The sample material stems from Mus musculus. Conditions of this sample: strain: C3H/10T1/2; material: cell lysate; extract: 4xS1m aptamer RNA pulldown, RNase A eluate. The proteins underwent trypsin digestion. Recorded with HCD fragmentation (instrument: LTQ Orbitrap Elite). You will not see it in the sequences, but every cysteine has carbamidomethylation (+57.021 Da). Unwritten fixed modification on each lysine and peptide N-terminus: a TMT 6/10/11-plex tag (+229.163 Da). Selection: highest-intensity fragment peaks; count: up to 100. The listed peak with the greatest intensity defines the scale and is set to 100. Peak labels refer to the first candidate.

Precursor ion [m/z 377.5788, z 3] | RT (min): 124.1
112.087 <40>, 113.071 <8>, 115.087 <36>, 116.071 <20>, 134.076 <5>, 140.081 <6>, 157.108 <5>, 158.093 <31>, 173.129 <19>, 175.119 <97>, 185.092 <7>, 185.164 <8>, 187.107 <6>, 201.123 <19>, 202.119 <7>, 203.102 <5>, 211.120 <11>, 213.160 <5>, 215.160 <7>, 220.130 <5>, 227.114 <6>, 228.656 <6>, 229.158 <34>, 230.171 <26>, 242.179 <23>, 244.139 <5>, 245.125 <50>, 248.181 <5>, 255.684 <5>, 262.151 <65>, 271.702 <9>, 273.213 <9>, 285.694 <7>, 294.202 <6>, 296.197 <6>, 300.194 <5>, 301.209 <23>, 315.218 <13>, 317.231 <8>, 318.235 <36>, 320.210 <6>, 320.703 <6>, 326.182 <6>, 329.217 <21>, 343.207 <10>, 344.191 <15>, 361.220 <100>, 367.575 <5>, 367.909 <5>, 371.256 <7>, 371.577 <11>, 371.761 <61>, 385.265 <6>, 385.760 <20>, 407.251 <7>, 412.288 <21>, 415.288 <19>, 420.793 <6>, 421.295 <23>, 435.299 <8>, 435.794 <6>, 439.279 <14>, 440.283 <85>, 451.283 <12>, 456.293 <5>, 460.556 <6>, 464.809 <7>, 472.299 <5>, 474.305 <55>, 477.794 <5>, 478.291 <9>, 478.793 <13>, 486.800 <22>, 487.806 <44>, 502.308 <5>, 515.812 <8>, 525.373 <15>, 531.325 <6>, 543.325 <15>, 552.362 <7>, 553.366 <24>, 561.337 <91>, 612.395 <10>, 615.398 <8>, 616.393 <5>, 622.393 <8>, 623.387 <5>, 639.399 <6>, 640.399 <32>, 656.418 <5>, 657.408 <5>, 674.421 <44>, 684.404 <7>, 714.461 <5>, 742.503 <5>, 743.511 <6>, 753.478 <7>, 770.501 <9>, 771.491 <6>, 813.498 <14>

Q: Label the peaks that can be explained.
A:
m/z 175.119: y_1 +R
m/z 262.151: y_2 +S
m/z 361.220: y_3 +V
m/z 474.305: y_4 +L
m/z 561.337: y_5 +S
m/z 674.421: y_6 +L
m/z 301.209: b_1 +A
m/z 229.158: b_2++ +R
m/z 329.217: b_4++ +LS
m/z 385.760: b_5++ +L
m/z 157.108: y_1-H2O
m/z 158.093: y_1-NH3
m/z 244.139: y_2-H2O
m/z 245.125: y_2-NH3
m/z 343.207: y_3-H2O
m/z 344.191: y_3-NH3
m/z 456.293: y_4-H2O
m/z 543.325: y_5-H2O
m/z 813.498: y_7-NH3
m/z 407.251: y_7-NH3++
m/z 440.283: b_2-NH3
m/z 553.366: b_3-NH3
m/z 640.399: b_4-NH3
m/z 320.210: b_4-H2O++
m/z 320.703: b_4-NH3++
m/z 753.478: b_5-NH3
m/z 273.213: a_1
m/z 371.577: p-H2O+++
m/z 173.129: int(LS-CO)
m/z 185.164: int(LV-CO)
m/z 187.107: int(VS)
m/z 201.123: int(LS)
m/z 213.160: int(LV)
m/z 300.194: int(SLV)
m/z 112.087: imm(R-NH3)
m/z 230.171: whole tag

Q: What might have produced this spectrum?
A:
  ARLSLVSR (99%)

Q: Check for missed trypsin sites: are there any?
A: It contains 1, located after R2.